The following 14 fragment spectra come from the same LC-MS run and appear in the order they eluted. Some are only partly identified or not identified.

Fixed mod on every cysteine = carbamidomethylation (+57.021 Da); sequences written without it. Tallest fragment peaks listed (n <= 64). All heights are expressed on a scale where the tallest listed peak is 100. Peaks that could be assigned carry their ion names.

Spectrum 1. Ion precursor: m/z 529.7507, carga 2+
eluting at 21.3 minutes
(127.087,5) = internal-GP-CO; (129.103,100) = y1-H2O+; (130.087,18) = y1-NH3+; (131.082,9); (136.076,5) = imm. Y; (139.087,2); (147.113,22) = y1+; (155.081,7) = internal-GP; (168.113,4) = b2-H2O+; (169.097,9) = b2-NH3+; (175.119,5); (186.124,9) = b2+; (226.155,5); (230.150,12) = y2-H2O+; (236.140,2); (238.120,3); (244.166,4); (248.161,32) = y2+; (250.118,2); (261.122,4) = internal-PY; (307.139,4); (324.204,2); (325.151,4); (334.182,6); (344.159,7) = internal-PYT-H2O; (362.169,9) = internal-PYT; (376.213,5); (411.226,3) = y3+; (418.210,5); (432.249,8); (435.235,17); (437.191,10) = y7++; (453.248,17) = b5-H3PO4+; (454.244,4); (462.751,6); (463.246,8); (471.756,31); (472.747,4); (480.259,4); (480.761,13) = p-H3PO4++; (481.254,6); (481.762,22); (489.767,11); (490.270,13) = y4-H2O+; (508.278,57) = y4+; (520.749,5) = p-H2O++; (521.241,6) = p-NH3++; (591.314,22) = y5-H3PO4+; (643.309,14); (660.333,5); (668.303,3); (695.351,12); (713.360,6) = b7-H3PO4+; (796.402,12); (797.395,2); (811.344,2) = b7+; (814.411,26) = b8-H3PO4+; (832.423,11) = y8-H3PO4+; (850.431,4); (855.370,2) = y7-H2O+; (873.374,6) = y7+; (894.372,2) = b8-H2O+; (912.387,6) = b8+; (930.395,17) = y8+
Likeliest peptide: KGPST(ph)PYTK (95%)
Cleavages seen: 6 of 8
Source protein: SWI/SNF complex subunit SMARCC2 (SMARCC2, Q8TAQ2)
Organism: Homo sapiens
Measured neutral mass: 1057.487 Da

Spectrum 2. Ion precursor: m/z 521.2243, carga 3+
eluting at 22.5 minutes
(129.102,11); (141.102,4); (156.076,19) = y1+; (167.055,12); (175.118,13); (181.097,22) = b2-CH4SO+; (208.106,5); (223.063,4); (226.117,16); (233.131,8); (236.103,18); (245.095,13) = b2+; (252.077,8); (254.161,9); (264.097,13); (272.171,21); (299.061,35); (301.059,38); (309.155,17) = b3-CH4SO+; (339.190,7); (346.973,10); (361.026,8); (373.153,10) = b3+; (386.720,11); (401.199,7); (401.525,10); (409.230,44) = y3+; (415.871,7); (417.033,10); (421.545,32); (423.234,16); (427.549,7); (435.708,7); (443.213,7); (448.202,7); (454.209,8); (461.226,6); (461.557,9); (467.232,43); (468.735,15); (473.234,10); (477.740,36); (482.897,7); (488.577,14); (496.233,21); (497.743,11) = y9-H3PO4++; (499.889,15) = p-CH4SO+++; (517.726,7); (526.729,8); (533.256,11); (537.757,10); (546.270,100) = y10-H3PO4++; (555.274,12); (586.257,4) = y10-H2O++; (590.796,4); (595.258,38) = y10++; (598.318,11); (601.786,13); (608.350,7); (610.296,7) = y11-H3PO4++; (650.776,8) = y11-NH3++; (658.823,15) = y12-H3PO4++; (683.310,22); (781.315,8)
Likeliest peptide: M(ox)PQPSSGRES(ph)PRH (90%)
Cleavages seen: 4 of 12
Source protein: NADH dehydrogenase [ubiquinone] flavoprotein 3, mitochondrial (NDUFV3, P56181)
Organism: Homo sapiens
Measured neutral mass: 1560.651 Da

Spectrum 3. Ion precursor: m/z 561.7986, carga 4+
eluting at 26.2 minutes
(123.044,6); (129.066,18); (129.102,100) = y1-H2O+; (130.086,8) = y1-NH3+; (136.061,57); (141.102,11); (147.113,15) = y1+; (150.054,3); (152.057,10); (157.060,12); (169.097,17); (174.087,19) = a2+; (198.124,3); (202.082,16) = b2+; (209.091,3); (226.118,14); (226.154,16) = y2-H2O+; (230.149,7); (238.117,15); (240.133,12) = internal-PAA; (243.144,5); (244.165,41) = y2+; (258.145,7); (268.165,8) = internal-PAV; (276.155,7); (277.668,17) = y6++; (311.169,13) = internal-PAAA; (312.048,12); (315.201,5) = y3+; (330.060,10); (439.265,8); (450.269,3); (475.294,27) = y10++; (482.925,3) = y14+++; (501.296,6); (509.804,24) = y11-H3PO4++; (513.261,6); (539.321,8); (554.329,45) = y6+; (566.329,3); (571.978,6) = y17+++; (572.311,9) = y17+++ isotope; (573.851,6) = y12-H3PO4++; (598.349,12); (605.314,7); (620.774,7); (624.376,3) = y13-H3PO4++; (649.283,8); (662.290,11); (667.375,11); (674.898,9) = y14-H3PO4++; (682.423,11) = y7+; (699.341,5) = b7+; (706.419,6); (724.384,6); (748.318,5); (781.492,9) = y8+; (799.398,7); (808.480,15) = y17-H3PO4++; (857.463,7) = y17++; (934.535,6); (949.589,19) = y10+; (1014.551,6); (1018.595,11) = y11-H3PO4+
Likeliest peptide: NSSNKPAVTTKS(ph)PAVKPAAAPK (99%)
Cleavages seen: 11 of 21
Source protein: Nucleolar and coiled-body phosphoprotein 1 (NOLC1, Q14978)
Organism: Homo sapiens
Measured neutral mass: 2243.165 Da

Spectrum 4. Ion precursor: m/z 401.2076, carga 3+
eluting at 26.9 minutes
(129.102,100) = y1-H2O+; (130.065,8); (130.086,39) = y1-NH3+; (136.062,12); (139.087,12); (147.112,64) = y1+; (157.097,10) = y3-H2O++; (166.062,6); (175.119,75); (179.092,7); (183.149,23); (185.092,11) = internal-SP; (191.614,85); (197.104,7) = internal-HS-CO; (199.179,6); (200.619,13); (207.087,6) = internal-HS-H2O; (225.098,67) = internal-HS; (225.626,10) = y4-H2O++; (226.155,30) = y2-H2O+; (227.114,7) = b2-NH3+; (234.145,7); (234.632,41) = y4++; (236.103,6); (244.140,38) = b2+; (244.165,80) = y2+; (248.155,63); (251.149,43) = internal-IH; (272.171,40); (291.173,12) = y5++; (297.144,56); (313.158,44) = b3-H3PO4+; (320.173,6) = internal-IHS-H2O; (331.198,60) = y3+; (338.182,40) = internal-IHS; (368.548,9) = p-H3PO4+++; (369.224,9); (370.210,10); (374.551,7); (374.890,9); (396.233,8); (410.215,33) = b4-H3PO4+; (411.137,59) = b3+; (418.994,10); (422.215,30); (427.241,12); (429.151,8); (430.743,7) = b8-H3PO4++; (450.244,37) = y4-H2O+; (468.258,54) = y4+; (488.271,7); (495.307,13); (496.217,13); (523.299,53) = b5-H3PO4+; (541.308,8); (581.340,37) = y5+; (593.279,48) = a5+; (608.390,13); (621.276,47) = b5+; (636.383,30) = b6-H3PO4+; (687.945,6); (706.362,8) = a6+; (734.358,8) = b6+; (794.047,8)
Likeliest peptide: SRS(ph)PIIHSPK (99%)
Cleavages seen: 7 of 9
Source protein: Pre-mRNA cleavage complex 2 protein Pcf11 (PCF11, O94913)
Organism: Homo sapiens
Measured neutral mass: 1200.601 Da

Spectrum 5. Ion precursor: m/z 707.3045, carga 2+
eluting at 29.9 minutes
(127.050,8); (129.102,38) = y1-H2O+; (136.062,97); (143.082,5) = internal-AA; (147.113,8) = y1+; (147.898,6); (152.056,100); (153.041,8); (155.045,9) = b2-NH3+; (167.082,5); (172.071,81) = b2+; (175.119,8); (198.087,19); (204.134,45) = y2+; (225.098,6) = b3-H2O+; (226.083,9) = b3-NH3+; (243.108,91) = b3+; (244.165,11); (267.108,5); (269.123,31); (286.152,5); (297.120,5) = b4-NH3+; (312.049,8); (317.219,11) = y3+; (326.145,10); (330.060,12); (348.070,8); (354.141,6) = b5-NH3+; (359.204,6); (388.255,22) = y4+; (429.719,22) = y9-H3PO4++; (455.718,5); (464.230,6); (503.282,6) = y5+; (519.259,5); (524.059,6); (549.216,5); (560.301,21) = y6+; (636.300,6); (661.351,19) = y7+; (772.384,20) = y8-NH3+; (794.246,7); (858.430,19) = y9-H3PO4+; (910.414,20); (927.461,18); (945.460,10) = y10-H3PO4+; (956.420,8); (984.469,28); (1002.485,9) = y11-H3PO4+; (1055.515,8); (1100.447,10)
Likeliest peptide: GNAAGSS(ph)QTGDALGK (98%)
Cleavages seen: 9 of 14
Source protein: Transcription factor 12 (TCF12, Q99081)
Organism: Homo sapiens
Measured neutral mass: 1412.594 Da

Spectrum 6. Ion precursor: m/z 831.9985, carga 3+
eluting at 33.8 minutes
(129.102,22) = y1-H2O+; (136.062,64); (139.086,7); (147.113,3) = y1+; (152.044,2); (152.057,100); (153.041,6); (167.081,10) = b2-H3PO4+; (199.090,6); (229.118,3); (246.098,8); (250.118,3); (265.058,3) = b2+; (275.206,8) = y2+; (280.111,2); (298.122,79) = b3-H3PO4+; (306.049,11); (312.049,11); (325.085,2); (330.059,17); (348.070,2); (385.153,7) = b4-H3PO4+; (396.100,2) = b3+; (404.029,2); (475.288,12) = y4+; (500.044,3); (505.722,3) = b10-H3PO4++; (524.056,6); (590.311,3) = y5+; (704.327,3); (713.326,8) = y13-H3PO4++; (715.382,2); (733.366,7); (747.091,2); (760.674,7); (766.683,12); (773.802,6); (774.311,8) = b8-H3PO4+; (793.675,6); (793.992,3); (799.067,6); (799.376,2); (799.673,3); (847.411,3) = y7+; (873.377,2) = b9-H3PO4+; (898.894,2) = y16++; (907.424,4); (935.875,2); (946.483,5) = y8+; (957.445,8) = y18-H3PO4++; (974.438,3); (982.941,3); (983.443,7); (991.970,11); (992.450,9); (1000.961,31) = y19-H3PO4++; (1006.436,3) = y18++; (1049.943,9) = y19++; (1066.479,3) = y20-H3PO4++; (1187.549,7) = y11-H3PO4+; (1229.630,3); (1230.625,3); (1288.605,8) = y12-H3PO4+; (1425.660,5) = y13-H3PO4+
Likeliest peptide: S(ph)PMSTNSSVHTGS(ph)DVEQDAEKK (90%); else S(ph)PMSTNSSVHT(ph)GSDVEQDAEKK (10%)
Localization is not certain.
Cleavages seen: 10 of 21
Source protein: MYND-type zinc finger-containing chromatin reader ZMYND8 (ZMYND8, Q9ULU4)
Organism: Homo sapiens
Measured neutral mass: 2492.974 Da

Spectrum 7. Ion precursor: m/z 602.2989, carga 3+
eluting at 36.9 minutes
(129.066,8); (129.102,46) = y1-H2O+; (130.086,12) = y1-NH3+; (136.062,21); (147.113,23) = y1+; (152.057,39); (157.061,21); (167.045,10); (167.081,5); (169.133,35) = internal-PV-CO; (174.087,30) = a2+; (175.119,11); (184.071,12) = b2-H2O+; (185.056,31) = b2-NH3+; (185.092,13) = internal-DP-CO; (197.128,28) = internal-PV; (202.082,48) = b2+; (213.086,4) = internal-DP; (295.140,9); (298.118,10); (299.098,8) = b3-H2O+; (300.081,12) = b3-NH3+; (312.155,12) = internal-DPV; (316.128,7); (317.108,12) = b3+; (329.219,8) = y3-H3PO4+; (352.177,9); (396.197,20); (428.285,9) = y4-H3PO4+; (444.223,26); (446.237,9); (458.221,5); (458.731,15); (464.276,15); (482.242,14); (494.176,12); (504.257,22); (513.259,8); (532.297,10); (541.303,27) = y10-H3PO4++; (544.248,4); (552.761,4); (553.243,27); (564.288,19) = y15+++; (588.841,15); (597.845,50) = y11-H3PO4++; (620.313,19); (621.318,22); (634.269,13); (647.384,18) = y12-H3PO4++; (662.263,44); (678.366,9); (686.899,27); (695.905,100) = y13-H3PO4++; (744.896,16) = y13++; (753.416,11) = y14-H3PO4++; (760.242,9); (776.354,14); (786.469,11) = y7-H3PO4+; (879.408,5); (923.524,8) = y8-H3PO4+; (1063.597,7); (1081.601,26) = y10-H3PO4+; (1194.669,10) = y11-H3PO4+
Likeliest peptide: NSDPVIGTHTEKVS(ph)LK (90%); else NSDPVIGTHT(ph)EKVSLK (5%)
Localization is not certain.
Cleavages seen: 4 of 15
Source protein: SAM domain-containing protein SAMSN-1 (SAMSN1, Q9NSI8)
Organism: Homo sapiens
Measured neutral mass: 1803.875 Da

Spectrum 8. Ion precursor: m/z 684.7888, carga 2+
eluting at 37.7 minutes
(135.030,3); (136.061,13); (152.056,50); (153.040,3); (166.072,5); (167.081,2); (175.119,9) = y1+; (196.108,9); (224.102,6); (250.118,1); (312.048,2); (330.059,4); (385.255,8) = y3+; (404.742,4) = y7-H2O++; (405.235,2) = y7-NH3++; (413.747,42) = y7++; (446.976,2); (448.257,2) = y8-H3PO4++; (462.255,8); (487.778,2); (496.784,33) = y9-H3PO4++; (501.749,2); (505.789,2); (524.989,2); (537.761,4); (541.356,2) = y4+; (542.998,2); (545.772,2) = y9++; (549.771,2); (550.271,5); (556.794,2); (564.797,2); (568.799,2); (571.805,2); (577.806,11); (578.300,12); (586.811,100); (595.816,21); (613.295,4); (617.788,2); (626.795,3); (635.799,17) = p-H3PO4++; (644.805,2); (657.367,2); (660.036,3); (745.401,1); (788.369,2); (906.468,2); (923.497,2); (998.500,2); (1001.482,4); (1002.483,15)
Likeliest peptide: (pyro)-QS(ph)PS(ph)PSTRPIR (40%); else (pyro)-QS(ph)PSPS(ph)TRPIR (35%); else (pyro)-QS(ph)PSPST(ph)RPIR (20%)
Localization is not certain.
Source protein: Serine/arginine repetitive matrix protein 1 (SRRM1, Q8IYB3)
Organism: Homo sapiens
Measured neutral mass: 1367.563 Da

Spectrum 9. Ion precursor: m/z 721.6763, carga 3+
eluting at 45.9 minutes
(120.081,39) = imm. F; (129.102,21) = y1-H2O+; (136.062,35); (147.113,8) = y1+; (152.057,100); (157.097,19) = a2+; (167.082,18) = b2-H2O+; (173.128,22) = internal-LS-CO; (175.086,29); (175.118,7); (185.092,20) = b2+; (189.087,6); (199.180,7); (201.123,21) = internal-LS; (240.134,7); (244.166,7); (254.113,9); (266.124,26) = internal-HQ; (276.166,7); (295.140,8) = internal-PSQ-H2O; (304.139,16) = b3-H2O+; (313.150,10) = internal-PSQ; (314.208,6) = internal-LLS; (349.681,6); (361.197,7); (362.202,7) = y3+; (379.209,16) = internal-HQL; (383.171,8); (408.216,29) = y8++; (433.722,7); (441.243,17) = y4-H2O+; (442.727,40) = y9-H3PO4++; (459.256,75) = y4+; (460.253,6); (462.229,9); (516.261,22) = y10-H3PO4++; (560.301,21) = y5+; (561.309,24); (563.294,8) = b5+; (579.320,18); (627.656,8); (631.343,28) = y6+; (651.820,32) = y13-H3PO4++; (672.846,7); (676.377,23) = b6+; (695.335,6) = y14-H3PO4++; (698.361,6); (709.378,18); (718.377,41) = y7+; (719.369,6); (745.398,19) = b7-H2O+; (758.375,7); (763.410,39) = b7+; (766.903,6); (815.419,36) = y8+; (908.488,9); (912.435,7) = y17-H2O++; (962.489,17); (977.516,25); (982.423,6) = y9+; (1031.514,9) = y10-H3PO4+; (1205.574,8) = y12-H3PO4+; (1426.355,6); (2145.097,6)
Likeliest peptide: SPHQLLSPSSFS(ph)PSATPSQK (98%)
Cleavages seen: 12 of 19
Source protein: DNA polymerase alpha subunit B (POLA2, Q14181)
Organism: Homo sapiens
Measured neutral mass: 2162.007 Da

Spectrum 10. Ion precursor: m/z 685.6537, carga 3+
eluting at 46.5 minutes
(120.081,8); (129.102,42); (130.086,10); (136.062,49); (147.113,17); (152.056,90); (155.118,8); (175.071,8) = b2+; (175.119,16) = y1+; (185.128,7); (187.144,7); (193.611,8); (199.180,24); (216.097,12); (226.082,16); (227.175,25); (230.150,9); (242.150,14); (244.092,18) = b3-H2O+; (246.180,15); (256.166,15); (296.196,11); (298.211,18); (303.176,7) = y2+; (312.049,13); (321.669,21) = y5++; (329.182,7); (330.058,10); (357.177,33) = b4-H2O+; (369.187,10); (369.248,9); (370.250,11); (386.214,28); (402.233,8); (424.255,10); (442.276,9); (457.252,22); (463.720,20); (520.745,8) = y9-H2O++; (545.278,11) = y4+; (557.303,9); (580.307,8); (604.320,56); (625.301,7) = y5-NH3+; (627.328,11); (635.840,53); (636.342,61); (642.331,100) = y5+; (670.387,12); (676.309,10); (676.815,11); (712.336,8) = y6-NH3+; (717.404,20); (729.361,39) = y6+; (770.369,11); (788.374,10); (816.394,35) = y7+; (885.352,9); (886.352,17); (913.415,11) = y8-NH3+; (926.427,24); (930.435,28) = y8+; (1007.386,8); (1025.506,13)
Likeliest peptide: SSSLIQLT(ph)SQNSSPNQQR (35%); else SSSLIQLTS(ph)QNSSPNQQR (25%); else SSS(ph)LIQLTSQNSSPNQQR (25%)
Localization is not certain.
Source protein: Cleavage and polyadenylation specificity factor subunit 4 (CPSF4, O95639)
Organism: Homo sapiens
Measured neutral mass: 2053.939 Da

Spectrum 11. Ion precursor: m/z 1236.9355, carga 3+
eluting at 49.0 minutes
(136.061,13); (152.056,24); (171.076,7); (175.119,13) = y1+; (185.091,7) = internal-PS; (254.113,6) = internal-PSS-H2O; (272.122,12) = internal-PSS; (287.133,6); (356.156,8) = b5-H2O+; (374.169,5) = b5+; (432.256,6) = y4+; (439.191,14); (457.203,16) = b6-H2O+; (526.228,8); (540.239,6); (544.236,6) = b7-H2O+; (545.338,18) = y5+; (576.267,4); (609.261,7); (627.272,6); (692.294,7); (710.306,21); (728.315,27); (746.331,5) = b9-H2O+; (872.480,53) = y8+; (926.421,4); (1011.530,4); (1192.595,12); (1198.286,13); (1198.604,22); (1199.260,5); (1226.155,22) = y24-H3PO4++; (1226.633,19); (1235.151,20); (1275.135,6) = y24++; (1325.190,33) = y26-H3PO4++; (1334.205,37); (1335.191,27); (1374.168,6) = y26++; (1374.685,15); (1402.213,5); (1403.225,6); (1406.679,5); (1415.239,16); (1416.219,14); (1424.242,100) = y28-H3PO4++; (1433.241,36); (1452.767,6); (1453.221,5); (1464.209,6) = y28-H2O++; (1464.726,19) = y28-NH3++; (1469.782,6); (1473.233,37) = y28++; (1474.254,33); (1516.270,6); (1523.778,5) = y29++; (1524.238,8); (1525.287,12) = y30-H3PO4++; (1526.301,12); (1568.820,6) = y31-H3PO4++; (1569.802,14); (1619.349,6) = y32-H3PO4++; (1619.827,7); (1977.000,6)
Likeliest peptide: GGASTTSTTPTPTPSSTSTSRPVPTAQLS(ph)PTEISAVR (20%); else GGASTTSTTPTPT(ph)PSSTSTSRPVPTAQLSPTEISAVR (15%); else GGASTTSTTPT(ph)PTPSSTSTSRPVPTAQLSPTEISAVR (10%); else GGASTTSTTPTPTPSSTSTS(ph)RPVPTAQLSPTEISAVR (10%)
Localization is not certain.
Measured neutral mass: 3707.785 Da

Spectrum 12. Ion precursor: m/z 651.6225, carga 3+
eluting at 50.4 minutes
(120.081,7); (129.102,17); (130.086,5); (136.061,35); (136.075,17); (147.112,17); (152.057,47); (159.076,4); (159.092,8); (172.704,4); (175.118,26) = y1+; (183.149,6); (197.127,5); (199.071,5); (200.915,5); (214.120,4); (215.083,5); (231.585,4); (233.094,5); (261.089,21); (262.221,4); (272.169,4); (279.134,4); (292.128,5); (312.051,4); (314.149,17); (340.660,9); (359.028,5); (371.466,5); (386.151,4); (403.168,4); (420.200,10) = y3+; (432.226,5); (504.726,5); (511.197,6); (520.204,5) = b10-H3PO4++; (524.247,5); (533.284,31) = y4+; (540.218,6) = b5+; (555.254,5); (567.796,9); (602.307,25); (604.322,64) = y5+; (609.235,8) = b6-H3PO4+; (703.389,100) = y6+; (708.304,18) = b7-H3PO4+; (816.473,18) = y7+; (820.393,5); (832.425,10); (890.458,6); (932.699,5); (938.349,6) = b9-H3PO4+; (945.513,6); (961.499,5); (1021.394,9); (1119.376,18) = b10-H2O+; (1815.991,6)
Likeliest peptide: HSNSNS(ph)VDDTIVALNMR (85%); else HS(ph)NSNSVDDTIVALNMR (5%)
Localization is not certain.
Cleavages seen: 7 of 16
Source protein: Nuclear pore complex protein Nup98-Nup96 (NUP98, P52948)
Organism: Homo sapiens
Measured neutral mass: 1951.846 Da

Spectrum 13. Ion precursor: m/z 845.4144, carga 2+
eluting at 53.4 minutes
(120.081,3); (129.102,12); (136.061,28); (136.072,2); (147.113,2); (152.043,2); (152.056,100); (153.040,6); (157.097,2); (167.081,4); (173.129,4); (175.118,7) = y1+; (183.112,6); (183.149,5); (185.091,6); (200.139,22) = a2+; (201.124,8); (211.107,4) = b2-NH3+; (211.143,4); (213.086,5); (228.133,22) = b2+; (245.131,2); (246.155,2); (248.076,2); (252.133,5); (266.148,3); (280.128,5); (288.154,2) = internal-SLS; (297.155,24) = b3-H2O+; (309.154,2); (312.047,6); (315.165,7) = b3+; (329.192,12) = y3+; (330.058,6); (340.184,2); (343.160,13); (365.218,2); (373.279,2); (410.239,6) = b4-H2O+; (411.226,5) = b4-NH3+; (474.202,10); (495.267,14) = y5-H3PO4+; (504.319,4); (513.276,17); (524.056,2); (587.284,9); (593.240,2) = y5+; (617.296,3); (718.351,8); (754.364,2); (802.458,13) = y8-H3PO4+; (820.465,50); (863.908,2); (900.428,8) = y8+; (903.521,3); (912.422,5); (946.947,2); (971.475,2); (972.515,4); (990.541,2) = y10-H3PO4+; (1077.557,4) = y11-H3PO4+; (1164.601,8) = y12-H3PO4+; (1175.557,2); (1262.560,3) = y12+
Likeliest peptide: NLSLSSSTPPLPS(ph)PGR (45%); else NLSLSSST(ph)PPLPSPGR (25%); else NLSLSSS(ph)TPPLPSPGR (20%); else NLSLSS(ph)STPPLPSPGR (10%)
Localization is not certain.
Source protein: WAS/WASL-interacting protein family member 1 (WIPF1, O43516)
Organism: Homo sapiens
Measured neutral mass: 1688.814 Da

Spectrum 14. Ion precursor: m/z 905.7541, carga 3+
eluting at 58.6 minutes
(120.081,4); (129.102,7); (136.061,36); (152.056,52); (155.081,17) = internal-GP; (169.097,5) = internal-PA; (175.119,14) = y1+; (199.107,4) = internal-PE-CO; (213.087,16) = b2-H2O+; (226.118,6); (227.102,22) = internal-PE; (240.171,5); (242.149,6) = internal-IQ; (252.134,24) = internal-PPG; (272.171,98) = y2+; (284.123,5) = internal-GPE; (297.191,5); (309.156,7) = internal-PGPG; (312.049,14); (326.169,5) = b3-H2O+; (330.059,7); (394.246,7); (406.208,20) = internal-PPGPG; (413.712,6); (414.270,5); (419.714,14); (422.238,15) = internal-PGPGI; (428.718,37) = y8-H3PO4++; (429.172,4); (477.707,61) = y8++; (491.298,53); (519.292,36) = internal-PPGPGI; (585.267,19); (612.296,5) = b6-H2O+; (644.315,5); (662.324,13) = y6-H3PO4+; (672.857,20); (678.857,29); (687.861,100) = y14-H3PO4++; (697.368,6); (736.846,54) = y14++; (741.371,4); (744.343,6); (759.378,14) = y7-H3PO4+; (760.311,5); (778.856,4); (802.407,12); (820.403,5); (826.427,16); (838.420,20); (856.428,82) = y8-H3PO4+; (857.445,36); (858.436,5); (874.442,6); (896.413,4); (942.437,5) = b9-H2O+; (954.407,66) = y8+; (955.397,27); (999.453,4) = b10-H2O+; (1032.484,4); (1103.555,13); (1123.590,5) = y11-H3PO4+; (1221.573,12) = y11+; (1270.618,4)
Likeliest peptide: ETIQGTGSWGPEPPGPGIPPAYSS(ph)PR (75%); else ETIQGTGSWGPEPPGPGIPPAYS(ph)SPR (15%)
Localization is not certain.
Source protein: Sentrin-specific protease 3 (SENP3, Q9H4L4)
Organism: Homo sapiens
Measured neutral mass: 2714.240 Da

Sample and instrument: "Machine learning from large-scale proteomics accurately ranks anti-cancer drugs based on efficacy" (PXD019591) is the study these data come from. In terms of species, the sample is from Homo sapiens. enzyme=trypsin. Fragmentation was carried out by HCD, with Q Exactive Plus as the instrument.